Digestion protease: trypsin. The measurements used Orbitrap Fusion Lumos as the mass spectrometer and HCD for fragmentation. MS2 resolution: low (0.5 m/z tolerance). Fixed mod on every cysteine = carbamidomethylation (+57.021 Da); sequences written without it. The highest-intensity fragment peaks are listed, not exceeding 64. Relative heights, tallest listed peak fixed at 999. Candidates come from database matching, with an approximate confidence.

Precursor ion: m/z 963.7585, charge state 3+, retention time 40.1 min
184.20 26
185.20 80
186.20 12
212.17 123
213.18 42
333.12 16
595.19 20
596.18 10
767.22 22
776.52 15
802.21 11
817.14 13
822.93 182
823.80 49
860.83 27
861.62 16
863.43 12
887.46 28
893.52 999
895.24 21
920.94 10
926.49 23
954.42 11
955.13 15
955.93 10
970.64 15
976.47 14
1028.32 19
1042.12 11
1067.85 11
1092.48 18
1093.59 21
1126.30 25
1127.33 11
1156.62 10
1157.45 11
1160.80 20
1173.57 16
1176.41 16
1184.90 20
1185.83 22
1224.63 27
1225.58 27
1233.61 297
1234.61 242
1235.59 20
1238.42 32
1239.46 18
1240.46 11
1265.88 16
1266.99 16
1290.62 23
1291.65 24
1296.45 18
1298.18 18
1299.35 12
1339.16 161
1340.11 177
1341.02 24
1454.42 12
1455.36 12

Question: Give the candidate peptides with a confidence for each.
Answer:
* LVPNPGQEDVDRDGVGDACQGDFDADK [confident, 99%]

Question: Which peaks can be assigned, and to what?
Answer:
893.52,y25^3
1233.61,y23^2
822.93,y23^3
1339.16,y25^2
185.20,a2
860.83,y24^3
1126.30,y10
1290.62,y24^2
767.22,y7
895.24,y8
595.19,y5
1184.90,y22^2
1127.33,y10 13C
596.18,y5 13C

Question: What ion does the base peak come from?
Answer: The peak at m/z 893.52 is the ion y25^3, which here means the last 25 residues (PNPGQEDVDRDGVGDACQGDFDADK), charge 3+.

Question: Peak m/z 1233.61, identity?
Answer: The annotation at m/z 1233.61 is y23^2, which stands for the last 23 residues (PGQEDVDRDGVGDACQGDFDADK), charge 2+.

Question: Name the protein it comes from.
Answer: Cartilage oligomeric matrix protein (COMP, A0A8D2BJ94), residues 485 to 511.

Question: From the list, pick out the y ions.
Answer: y5, y7, y8, y10, y22, y23, y24 and y25.